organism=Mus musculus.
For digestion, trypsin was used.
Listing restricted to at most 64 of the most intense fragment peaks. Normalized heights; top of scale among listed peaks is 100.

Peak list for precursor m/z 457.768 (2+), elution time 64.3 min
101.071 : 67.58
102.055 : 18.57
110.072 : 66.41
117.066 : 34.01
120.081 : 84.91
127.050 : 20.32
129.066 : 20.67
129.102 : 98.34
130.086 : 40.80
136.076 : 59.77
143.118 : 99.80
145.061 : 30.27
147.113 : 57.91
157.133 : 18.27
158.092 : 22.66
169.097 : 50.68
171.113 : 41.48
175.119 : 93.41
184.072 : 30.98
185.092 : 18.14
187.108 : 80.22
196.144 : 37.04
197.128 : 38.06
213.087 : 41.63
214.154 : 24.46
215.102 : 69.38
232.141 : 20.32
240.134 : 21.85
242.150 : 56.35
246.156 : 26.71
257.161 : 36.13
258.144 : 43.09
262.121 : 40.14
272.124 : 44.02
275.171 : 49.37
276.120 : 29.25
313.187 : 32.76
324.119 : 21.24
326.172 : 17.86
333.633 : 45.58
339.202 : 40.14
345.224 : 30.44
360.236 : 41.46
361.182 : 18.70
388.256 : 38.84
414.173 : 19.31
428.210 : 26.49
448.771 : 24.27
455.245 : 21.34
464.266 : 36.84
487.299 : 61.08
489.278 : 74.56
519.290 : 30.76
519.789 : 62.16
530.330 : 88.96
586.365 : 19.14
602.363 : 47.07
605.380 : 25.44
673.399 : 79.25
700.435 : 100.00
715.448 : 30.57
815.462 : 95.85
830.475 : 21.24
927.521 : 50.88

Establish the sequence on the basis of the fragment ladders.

Precursor neutral mass is 913.521 Da (m/z 457.768, charge state 2+).

y-ion series, C-terminus onward, starting at 19.018 (water plus a proton):
y1 147.113: +128.095 = K
y2 275.171: +128.058 = Q
y3 388.256: +113.085 = L/I
y5 530.330: +142.074 = tentatively A + A
y7 700.435: +170.105 = a gap (could be A + V, or G + L/I, in either order)
y8 815.462: +115.027 = D
Last y ion to MH+: 99.07 = V

The b ions, taken from the N-terminus, build up from a proton (1.007):
b2 215.102: +214.095 = a gap (could be D + V, in either order)
b3 272.124: +57.022 = G

Joining the ladders at b 272.124 and y 530.330: 113.08 = L/I

These singly charged ions give only part of the sequence: VDGL[142.074 Da]LQK. Mass does not tell L from I, so L stands for either.

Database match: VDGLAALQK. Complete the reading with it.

- AA: calculated 142.074, observed 142.074
The peptide's calculated mass is 913.523 Da.

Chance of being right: 99%
Peak assignments:
immonium Q	101.071
y1-H2O	129.102
y1-NH3	130.086
y1	147.113
a2	187.108
b2	215.102
int GLA	242.150
y2-H2O	257.161
y2-NH3	258.144
b3	272.124
y2	275.171
int ALQ	313.187
y3	388.256
y5	530.330
y7	700.435
y8	815.462
Probable co-eluting peptide: GSGLQPDLIEGRK (3+, m/z 457.25): b2 145.061, y3 360.236, y4 489.278, y5 602.363, y6 715.448, y7 830.475, y8 927.521